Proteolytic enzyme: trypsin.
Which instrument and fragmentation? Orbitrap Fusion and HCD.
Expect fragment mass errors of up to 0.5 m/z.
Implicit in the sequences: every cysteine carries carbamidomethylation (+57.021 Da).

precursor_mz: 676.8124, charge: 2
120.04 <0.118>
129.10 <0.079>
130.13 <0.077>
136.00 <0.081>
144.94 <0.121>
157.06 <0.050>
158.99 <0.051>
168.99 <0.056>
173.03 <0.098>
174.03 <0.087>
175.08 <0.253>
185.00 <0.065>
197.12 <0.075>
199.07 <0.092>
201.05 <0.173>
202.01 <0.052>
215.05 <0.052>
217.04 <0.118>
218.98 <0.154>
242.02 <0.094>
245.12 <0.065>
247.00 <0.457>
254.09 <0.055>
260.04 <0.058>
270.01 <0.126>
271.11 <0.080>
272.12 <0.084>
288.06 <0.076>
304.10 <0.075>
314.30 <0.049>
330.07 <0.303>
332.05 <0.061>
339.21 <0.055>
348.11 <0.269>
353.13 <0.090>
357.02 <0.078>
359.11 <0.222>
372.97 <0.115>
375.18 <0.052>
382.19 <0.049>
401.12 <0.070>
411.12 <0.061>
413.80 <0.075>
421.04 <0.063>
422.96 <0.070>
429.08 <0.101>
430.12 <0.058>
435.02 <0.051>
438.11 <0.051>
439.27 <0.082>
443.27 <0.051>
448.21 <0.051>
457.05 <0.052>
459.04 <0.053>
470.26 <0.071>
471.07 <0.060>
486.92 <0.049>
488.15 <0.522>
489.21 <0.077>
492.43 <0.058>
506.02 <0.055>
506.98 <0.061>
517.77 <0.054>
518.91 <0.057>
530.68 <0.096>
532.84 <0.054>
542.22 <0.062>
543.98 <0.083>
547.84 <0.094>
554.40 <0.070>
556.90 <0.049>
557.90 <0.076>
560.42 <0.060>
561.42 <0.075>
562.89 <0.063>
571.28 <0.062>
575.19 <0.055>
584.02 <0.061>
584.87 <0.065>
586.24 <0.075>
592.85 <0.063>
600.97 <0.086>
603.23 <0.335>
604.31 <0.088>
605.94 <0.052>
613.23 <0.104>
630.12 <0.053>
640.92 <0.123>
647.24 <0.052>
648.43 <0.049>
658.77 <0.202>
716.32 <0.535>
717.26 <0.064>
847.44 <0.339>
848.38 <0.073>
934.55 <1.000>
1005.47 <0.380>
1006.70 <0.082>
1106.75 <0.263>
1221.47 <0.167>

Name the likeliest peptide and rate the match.
MDTASMLDEAIR
Confidence: 99%
Runners-up: none found

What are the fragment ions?
y1-H2O at 157.06, y1 at 175.08, a2 at 218.98, b2 at 247.00, y2 at 288.06, b3-H2O at 330.07, b3 at 348.11, y3 at 359.11, b4-H2O at 401.12, y4-H2O at 470.26, y4 or b5-H2O at 488.15, y5-NH3 at 586.24, y5 at 603.23, y5 isotope at 604.31, y6 at 716.32, y6 isotope at 717.26, y7 at 847.44, y7 isotope at 848.38, y8 at 934.55, y9 at 1005.47, y11 at 1221.47